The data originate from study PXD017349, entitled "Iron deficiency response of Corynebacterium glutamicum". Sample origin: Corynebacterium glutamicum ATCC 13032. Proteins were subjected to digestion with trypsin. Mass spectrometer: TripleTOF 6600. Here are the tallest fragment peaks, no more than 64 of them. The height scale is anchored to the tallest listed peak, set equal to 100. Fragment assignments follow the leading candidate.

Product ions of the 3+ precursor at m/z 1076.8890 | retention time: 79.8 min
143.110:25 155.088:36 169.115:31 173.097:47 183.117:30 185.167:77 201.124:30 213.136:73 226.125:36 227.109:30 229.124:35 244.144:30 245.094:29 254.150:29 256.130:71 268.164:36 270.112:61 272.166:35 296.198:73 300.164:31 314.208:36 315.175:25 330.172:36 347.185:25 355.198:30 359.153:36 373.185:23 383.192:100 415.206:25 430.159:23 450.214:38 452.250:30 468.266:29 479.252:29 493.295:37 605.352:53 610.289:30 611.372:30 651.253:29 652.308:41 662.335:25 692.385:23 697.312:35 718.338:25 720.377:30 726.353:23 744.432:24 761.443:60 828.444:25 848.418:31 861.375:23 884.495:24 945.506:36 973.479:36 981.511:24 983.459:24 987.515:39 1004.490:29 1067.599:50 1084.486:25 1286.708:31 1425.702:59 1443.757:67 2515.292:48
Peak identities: {"y5": 605.352, "y6": 761.443, "y14": 1443.757, "y16^2": 828.444, "y18^2": 945.506, "y24": 2515.292, "b3": 314.208, "y6-NH3": 744.432, "y9-NH3": 987.515, "y14-H2O": 1425.702, "b3-H2O": 296.198, "a2": 185.167, "int(VPG)": 254.150, "int(DPG)": 270.112, "int(TID)": 330.172, "int(DENA)": 430.159}
Interpretation: LVTATIDPGLDENAYIVPGLGDAGDRLYGPR - 60%
Precursor neutral mass: 3227.645 Da